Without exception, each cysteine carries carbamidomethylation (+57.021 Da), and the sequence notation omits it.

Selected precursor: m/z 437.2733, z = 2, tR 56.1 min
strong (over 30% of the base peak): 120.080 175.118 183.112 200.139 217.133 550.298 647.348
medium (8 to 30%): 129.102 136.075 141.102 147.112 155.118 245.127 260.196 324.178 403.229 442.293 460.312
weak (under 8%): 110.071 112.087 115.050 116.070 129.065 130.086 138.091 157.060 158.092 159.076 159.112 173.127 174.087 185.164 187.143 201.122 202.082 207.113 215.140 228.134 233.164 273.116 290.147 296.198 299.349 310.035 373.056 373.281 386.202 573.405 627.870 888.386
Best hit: NSVLSLLK
Estimated probability: 90%
Modified residues: none; Formula: C39H72N10O12; Measured neutral mass: 872.532 Da
Fragment assignments:
- y1, 147.112
- y1-H2O, 129.102
- y2, 260.196
- y4, 460.312
- a2, 174.087
- y1-NH3, 130.086
- y3, 373.281
- b2, 202.082

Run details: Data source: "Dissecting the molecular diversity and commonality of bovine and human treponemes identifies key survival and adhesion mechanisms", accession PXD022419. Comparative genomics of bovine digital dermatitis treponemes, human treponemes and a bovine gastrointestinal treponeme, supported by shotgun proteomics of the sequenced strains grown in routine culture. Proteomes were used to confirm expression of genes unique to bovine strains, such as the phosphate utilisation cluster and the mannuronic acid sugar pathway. The sample: material: cell pellet. The enzyme used for digestion was trypsin. Instrument | Q Exactive.